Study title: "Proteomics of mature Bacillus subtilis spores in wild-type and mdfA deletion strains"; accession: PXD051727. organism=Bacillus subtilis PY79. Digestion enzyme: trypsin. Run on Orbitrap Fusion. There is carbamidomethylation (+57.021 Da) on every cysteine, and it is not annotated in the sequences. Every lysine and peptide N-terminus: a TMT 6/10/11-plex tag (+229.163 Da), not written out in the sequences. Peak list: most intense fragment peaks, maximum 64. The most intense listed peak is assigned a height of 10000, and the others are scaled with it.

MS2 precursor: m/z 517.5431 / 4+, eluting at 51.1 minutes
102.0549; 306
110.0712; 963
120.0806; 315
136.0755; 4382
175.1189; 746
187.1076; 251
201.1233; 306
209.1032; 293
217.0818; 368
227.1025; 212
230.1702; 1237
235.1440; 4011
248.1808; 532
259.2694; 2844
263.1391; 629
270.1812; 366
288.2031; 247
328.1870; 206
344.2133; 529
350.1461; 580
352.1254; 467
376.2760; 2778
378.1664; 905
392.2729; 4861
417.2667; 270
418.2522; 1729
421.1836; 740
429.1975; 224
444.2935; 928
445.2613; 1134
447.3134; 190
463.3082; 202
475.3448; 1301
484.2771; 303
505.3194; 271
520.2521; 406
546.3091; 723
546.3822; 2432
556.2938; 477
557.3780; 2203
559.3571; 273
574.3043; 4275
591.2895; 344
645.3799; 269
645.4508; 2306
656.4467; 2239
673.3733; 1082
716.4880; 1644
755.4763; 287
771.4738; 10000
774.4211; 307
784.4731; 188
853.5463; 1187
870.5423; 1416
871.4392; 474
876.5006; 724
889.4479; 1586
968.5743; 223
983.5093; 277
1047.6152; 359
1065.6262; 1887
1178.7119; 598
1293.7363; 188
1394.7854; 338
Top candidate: NTEVTDIPDHAVAVK
Assignment confidence: 0.99
Elemental formula: C85[13C]8H153N21[15N]2O29; Calculated mass: 2066.1414 Da; Mass error: +0.9 ppm; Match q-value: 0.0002; From protein: Acetate kinase (ackA, P37877); Observed mass: 2066.143 Da; Residues the ladder does not order: none
Peak assignments: 102.0549 (Imm-E), 110.0712 (Imm-H), 230.1702 (intact tag), 270.1812 (int VAV), 344.2133 (b1), 350.1461 (int PDH), 376.2760 (y1), 417.2667 (a2), 421.1836 (int PDHA), 445.2613 (b2), 475.3448 (y2), 520.2521 (int PDHAV), 546.3091 (a3), 546.3822 (y3), 556.2938 (b3-H2O), 574.3043 (b3), 591.2895 (int PDHAVA), 645.3799 (a4), 645.4508 (y4), 673.3733 (b4), 716.4880 (y5), 774.4211 (b5), 853.5463 (y6), 871.4392 (b6-H2O), 889.4479 (b6), 968.5743 (y7), 1047.6152 (y8-H2O), 1065.6262 (y8), 1178.7119 (y9), 1293.7363 (y10), 1394.7854 (y11)